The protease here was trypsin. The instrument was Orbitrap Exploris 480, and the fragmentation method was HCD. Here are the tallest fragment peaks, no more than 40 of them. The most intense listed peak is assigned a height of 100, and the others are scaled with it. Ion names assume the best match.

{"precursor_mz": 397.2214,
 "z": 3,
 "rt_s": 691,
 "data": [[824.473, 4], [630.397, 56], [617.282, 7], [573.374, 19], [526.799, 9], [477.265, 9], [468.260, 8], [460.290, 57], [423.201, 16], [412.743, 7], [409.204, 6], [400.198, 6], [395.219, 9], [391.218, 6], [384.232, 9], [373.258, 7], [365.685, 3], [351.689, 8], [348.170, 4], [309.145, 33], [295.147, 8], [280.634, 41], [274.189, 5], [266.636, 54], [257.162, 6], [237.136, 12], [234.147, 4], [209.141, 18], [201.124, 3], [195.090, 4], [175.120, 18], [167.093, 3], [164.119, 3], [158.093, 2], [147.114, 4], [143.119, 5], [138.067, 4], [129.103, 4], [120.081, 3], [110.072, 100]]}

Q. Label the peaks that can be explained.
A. 110.07 is H immonium; 460.29 is y4; 630.40 is y6; 280.63 is b5++; 309.15 is b6++; 573.37 is y5; 209.14 is a2; 175.12 is y1; 423.20 is b4; 237.14 is b2; 384.23 is y7++; 477.27 is y9++; 526.80 is y10++; 468.26 is y9-H2O++; 373.26 is y3; 617.28 is b6; 412.74 is y8++; 391.22 is p-H2O+++; 257.16 is y2-NH3; 409.20 is b8++; 400.20 is b8-H2O++; 274.19 is y2; 195.09 is internal-GH; 824.47 is y8; 348.17 is b3-H2O; 365.69 is b7++; 167.09 is internal-GH-CO; 201.12 is internal-LS; 158.09 is y1-NH3

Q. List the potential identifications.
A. HVEGHGLSVVR, probability 99%